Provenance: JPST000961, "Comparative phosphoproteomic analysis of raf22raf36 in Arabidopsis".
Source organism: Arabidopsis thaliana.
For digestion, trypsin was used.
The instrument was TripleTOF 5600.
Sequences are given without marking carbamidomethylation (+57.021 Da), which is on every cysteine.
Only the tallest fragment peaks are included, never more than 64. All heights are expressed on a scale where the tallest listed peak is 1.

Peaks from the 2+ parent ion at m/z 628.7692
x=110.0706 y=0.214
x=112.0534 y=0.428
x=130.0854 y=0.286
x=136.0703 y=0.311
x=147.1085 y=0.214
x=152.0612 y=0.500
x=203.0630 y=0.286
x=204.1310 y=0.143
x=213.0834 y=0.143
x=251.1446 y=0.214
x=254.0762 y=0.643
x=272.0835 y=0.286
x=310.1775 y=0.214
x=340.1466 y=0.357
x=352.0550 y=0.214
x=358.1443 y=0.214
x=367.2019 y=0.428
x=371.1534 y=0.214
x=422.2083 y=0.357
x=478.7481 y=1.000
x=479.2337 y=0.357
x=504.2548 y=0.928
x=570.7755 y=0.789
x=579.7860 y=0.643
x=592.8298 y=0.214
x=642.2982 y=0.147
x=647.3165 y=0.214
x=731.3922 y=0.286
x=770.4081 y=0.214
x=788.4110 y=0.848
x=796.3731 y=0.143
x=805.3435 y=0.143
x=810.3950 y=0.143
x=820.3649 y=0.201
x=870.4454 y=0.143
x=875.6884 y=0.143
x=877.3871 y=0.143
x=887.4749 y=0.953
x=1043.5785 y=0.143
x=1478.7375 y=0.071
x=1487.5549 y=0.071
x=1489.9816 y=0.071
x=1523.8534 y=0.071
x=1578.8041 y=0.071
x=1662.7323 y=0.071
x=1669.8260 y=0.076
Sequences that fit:
1. DSS(ph)VGNLHGYK, 0.95
Modified residues: phosphorylation on S3
Elemental formula: C50H78N15O21P
Calculated mass: 1255.5234 Da
Cleavages seen: 7 of 10
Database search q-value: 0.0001
Precursor neutral mass: 1255.524 Da
Order not shown by the fragments: D1-S2, N6-L7, Y10-K11
Matched peaks:
mz,ion
110.0706,H immonium
130.0854,y1-17
203.0630,b2
272.0835,b3-98
310.1775,y2
352.0550,b3-18
367.2019,y3
371.1534,b4-98
478.7481,y9-98^2
504.2548,y4
579.7860,precursor-98^2
731.3922,y6
788.4110,y7
870.4454,y8-17
887.4749,y8